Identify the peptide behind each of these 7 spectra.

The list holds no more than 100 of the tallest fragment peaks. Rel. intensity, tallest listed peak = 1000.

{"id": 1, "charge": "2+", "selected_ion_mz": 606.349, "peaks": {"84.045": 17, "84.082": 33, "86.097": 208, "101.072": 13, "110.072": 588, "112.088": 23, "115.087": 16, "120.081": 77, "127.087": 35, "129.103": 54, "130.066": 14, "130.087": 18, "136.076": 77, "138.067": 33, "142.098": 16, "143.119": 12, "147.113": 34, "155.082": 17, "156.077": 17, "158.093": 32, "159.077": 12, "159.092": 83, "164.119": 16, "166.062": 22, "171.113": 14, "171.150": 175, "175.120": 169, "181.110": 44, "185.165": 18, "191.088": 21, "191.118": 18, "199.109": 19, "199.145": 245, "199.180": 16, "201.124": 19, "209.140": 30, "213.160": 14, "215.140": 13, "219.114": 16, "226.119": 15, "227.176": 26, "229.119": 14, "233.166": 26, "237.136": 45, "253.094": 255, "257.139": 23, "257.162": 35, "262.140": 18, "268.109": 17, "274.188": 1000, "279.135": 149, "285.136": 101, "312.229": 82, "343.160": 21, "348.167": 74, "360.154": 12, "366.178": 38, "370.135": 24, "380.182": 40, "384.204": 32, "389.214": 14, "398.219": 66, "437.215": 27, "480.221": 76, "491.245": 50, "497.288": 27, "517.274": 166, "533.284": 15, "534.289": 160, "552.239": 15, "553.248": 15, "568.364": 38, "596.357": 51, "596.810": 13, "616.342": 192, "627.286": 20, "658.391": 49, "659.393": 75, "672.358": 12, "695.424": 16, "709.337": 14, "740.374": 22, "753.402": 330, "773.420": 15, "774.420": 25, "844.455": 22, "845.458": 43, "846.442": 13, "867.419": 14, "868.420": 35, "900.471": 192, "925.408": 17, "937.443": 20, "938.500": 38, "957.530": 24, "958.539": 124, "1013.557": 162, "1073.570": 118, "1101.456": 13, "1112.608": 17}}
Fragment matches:
  274.188 y2
  110.072 H immonium
  753.402 y7
  199.145 b2
  86.097 L/I immonium
  616.342 y6
  900.471 y8
  171.150 a2
  175.120 y1
  517.274 y5
  1013.557 y9
  285.136 internal FH
  312.229 b3
  120.081 F immonium
  398.219 internal LFH
  596.357 b5
  237.136 internal HV
  568.364 a5
  257.162 y2-NH3
  384.204 internal FHV
  158.093 y1-NH3
  209.140 internal HV-CO
  497.288 internal VLFH
  112.088 R-NH3 immonium
  257.139 internal FH-CO
  343.160 internal VGAD
  185.165 internal VL-CO
  695.424 b6
  389.214 y3
  213.160 internal VL
Peptide call: VVLFHVGADVR (very high, 99%)

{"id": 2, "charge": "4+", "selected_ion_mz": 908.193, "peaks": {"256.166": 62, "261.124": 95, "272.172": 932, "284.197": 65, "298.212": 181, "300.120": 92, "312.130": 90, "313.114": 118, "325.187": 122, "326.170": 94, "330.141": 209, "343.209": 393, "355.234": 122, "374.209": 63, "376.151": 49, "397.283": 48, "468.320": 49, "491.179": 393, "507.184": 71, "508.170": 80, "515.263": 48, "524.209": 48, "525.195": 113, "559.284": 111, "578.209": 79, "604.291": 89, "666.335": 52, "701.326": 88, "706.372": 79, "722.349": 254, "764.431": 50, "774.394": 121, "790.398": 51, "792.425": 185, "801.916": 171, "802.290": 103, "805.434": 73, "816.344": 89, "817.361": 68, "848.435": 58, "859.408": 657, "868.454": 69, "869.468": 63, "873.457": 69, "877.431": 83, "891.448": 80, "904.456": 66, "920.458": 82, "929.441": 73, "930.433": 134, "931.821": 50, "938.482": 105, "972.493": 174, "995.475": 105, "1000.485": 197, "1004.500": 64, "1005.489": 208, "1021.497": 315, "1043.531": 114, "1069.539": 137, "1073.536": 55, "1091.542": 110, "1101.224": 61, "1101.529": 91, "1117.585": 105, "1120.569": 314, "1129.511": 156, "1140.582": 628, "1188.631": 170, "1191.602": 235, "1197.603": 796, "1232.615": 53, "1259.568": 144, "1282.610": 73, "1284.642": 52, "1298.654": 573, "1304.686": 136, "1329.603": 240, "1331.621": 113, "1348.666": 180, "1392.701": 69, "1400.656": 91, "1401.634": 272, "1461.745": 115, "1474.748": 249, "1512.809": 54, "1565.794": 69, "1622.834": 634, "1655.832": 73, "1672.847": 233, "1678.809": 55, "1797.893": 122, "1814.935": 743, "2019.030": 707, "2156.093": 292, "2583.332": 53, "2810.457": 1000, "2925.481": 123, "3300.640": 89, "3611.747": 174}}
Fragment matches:
  2810.457 y26
  272.172 y2
  1197.603 y11
  2019.030 y19
  859.408 y7
  1622.834 y15
  1140.582 y10
  1298.654 y12
  343.209 y3
  491.179 internal PDYD
  2156.093 y20
  722.349 y6
  330.141 b3
  972.493 y8
  1069.539 y20-H2O++
  2925.481 y27
  325.187 internal PNL
  313.114 b3-NH3
  1043.531 y9
  525.195 b5-NH3
  559.284 y5
  995.475 b18-H2O++
  326.170 internal PDL
  300.120 internal SPD
  312.130 b3-H2O
  3300.640 y30
  706.372 y13++
  376.151 internal PDY
  515.263 internal IHYT
  524.209 b5-H2O
Peptide call: QNSPDYDPETLTLHPDLAPNLTGPAIHYTDAPR (very high, 99%)

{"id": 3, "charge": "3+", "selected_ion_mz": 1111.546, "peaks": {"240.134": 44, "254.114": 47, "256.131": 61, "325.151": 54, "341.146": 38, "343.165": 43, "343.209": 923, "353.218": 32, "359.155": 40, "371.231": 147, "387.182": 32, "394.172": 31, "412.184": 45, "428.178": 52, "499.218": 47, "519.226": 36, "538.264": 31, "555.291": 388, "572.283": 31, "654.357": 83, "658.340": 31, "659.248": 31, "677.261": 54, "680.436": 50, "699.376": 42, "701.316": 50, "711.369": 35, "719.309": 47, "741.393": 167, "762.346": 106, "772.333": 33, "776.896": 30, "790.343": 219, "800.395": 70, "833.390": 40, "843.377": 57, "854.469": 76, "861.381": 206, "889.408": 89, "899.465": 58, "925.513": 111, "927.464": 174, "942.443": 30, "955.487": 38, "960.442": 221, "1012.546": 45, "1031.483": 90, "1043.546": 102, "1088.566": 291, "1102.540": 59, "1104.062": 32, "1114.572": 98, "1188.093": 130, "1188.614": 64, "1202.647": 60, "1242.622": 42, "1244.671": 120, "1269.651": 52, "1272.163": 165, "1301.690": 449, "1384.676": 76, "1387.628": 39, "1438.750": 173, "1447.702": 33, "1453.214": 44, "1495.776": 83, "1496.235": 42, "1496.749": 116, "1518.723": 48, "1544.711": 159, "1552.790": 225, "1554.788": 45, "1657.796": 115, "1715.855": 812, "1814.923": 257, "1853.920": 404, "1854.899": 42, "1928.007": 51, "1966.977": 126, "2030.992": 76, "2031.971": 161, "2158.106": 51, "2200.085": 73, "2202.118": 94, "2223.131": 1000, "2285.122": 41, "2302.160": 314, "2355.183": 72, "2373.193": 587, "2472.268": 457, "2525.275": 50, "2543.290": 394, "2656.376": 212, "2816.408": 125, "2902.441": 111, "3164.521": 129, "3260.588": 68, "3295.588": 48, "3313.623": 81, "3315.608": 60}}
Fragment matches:
  343.209 y3
  1715.855 y17
  2373.193 y24
  2472.268 y25
  1301.690 y13
  2543.290 y26
  555.291 y5
  2302.160 y23
  1088.566 y10
  1814.923 y18
  1552.790 y16
  960.442 b10
  790.343 b8
  2656.376 y27
  861.381 b9
  1438.750 y14
  741.393 y7
  1272.163 y26++
  2031.971 b21
  371.231 internal GTLV
  3164.521 y32
  2816.408 y28
  1244.671 y12
  925.513 y9
  762.346 a8
  1043.546 y21++
  1031.483 b11
  654.357 y6
  1495.776 y15
  854.469 y8
  2355.183 y24-H2O
  256.131 b3
  899.465 y18-NH3++
  843.377 b9-H2O
  677.261 b7
  325.151 b4-H2O
  1928.007 y19
  2525.275 y26-H2O
  1518.723 b16
  499.218 b6-H2O
  412.184 b5-H2O
  343.165 b4
  2285.122 y23-NH3
  359.155 internal PSSS
  833.390 a9
  1387.628 b15-H2O
  711.369 y14-NH3++
  772.333 b8-H2O
  659.248 b7-H2O
  538.264 y5-NH3
  776.896 y16++
  942.443 b10-H2O
Peptide call: APSSSSC[Carbamidomethyl]LAVATDGTLVYGGHGGVYALSVPDPAR (very high, 99%)

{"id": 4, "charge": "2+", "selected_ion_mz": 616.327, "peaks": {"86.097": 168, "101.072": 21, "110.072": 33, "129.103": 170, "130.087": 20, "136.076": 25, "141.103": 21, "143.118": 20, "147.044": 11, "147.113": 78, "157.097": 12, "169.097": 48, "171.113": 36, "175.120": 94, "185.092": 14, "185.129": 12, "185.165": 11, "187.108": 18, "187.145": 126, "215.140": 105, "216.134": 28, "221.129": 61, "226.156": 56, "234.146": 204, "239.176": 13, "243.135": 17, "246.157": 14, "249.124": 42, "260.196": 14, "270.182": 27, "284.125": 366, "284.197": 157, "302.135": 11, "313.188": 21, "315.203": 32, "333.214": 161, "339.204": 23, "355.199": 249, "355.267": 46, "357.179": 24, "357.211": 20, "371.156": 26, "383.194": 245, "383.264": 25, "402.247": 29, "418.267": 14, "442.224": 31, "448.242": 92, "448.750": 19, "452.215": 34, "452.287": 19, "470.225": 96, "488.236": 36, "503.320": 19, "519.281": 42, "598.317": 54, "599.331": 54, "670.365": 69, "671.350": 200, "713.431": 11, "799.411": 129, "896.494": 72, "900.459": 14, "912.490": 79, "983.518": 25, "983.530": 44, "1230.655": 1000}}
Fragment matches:
  671.350 y6
  175.120 y1
  896.494 y8
  221.129 a2
  983.530 y9
  249.124 b2
  402.247 y3
  101.072 Q immonium
  448.750 y8++
Peptide call: TFSPKPGDVQR (high, 90%)

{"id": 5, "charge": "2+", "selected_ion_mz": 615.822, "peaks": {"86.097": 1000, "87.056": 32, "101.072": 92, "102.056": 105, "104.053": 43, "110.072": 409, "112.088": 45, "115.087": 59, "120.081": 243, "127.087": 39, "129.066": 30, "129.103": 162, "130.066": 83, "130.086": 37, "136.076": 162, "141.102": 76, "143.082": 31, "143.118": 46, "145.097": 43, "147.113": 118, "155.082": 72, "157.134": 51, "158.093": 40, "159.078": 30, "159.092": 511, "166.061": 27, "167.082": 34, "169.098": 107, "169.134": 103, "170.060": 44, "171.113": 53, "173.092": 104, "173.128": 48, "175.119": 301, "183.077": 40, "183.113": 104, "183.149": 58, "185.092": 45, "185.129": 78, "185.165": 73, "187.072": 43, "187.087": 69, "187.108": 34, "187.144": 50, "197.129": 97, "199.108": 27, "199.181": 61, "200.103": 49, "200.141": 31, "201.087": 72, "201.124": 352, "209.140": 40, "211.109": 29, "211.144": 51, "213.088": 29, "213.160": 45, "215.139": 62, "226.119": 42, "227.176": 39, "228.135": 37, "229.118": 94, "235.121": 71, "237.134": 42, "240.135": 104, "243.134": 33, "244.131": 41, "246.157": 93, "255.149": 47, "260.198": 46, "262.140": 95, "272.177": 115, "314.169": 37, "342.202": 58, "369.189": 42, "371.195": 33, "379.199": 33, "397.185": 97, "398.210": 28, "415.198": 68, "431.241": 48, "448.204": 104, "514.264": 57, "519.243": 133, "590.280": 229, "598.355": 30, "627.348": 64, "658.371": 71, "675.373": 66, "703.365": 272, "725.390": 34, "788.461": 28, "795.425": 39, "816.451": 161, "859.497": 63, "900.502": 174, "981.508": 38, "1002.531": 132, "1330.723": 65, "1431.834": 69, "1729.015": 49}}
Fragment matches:
  86.097 L/I immonium
  159.092 W immonium
  201.124 a2
  703.365 y7
  590.280 y6
  129.103 y1-H2O
  816.451 y8
  519.243 y5
  1002.531 y9
  147.113 y1
  102.056 a1
  448.204 y4
  397.185 b3-H2O
  262.140 y2
  229.118 b2
  415.198 b3
  200.103 internal AAG
  244.131 y2-H2O
  130.086 y1-NH3
  211.109 b2-H2O
Peptide call: EVWLLAAGEDK (very high, 99%)

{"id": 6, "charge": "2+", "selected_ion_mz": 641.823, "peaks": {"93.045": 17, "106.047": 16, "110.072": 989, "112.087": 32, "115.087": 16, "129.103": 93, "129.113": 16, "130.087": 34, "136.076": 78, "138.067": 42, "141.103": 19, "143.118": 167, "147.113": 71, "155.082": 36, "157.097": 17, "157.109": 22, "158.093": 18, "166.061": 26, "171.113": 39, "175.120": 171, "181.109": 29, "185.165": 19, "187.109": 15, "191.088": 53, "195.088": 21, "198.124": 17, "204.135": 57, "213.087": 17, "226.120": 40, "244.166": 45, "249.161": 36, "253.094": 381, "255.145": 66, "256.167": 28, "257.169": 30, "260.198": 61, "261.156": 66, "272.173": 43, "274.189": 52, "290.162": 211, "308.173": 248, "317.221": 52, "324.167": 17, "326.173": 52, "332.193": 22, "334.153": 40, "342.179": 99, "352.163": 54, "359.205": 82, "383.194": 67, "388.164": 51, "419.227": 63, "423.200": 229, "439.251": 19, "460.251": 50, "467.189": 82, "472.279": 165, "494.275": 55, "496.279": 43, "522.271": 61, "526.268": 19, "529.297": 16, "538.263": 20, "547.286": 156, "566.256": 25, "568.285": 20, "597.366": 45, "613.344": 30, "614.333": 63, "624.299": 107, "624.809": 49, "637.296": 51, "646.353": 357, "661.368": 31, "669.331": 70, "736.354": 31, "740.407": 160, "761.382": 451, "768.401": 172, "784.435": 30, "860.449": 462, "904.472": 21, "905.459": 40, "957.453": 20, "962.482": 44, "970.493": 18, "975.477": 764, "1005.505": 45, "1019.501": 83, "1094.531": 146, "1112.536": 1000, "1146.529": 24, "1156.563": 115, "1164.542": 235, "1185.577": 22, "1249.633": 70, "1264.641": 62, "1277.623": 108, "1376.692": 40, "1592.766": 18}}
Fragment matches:
  1112.536 y10
  110.072 H immonium
  975.477 y9
  860.449 y8
  761.382 y7
  253.094 internal HD
  646.353 y6
  308.173 b3
  423.200 b4
  290.162 b3-H2O
  175.120 y1
  143.118 a2
  547.286 y5
  1094.531 y10-H2O
  342.179 y3-NH3
  467.189 internal HDVD
  359.205 y3
  522.271 b5
  494.275 a5
  352.163 internal HDV
  637.296 b6
  460.251 y4
  171.113 b2
  112.087 R-NH3 immonium
  157.109 y1-H2O
  158.093 y1-NH3
  129.113 R immonium
  187.109 internal VS
Peptide call: GIHDVDVSTPSR (very high, 98%)

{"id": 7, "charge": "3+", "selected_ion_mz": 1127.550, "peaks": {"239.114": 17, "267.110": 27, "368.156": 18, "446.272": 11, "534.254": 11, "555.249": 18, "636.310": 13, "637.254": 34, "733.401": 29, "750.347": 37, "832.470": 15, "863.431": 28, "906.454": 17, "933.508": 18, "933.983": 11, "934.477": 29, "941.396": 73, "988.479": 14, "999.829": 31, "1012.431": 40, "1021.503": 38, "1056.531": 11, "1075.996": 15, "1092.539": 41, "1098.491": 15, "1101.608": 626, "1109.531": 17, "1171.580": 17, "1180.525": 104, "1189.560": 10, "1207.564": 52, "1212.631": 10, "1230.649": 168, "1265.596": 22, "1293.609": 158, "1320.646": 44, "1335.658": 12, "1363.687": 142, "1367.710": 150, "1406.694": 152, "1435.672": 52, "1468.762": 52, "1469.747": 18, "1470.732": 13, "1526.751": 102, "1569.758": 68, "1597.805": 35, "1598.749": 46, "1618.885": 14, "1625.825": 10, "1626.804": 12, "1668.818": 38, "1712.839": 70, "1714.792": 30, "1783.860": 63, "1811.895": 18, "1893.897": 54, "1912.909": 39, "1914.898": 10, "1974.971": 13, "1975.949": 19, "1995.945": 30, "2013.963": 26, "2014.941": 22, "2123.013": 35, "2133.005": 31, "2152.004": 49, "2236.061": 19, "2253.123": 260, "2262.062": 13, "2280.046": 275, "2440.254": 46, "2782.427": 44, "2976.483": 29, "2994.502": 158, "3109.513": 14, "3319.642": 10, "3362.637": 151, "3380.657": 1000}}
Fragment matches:
  3380.657 p
  1101.608 y10
  2280.046 b21
  1230.649 y11
  1293.609 b13
  2994.502 y27
  1406.694 b14
  1367.710 y12
  1180.525 b12
  941.396 b9
  1712.839 y15
  1569.758 b15
  1783.860 b17
  1468.762 y13
  2440.254 y22
  2782.427 y25
  1012.431 b10
  1912.909 b18
  1668.818 b16
  1597.805 y14
  2133.005 b20-H2O
  1995.945 b19-H2O
  2976.483 y27-H2O
  733.401 y6
  267.110 internal HE
  2013.963 b19
  1811.895 y16
  933.508 y8
  555.249 b11++
  368.156 internal ETH
  239.114 internal TH
  906.454 y16++
  1075.996 b20++
  832.470 y7
  3109.513 y28
  1974.971 y17
  2262.062 b21-H2O
  446.272 y4
  1212.631 y11-H2O
Peptide call: AAEDPDRADAPALLYVDETHEPATVTWSALR (very high, 99%)

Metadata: Sample origin: Streptomyces rimosus subsp. rimosus. Proteolysis was carried out with trypsin. Data acquired on Q Exactive HF. These are deconvoluted peaks, so an ion of higher charge, the precursor included, can appear at its 1+ m/z.